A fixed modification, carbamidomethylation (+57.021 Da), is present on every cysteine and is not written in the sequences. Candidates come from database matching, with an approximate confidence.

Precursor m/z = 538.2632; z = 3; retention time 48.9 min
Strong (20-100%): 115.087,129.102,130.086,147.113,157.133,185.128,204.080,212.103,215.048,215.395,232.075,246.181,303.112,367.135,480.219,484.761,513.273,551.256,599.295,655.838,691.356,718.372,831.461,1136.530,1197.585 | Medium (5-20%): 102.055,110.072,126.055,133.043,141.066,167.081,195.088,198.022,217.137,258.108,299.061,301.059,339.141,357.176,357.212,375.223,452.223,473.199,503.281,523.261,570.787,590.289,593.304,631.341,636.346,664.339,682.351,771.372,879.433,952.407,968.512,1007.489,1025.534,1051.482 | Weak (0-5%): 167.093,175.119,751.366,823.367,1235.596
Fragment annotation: 102.055 imm. E; 110.072 imm. H; 129.102 y1-H2O; 130.086 y1-NH3; 133.043 imm. C(cam); 147.113 y1; 157.133 int(AL-CO); 167.093 int(GH-CO); 185.128 int(AL); 195.088 int(GH); 204.080 a2; 232.075 b2; 246.181 y2; 258.108 int(QE); 303.112 b3; 357.176 int(QEV); 357.212 y3-H2O; 367.135 int(GDGH); 375.223 y3; 473.199 int(SQQE); 484.761 y8 2+; 503.281 y4; 513.273 y9 2+; 570.787 y10 2+; 590.289 y11-H2O 2+; 599.295 y11 2+; 631.341 y5; 655.838 y12 2+; 682.351 y13-H2O 2+; 691.356 y13 2+; 718.372 y6; 771.372 y14 2+; 831.461 y7; 968.512 y8; 1025.534 y9; 1197.585 y11
Call: ACALGDGHISQQEVK
Confidence in the match: very high
Also possible: none close
Chemical formula: C66H109N21O24S
Error: +0.2 ppm
Bond coverage: 14 of 14
Measured neutral mass: 1611.768 Da
Residues the ladder does not order: none

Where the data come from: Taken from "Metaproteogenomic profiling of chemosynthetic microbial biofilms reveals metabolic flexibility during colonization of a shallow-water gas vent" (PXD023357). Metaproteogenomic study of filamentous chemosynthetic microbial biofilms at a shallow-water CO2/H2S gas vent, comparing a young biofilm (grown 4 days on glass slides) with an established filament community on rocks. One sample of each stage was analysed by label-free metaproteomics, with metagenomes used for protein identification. Conditions of this sample: organism: microbial mat metagenome (Epsilon- and Gammaproteobacteria); material: filamentous microbial biofilm; setting: shallow-water marine gas vent, about 3 m depth; extract: total protein, Laemmli buffer and urea, in-gel trypsin digest; method: label-free nanoLC-MS/MS, C18, Q Exactive HF, data-dependent acquisition. Protein digestion was performed with trypsin.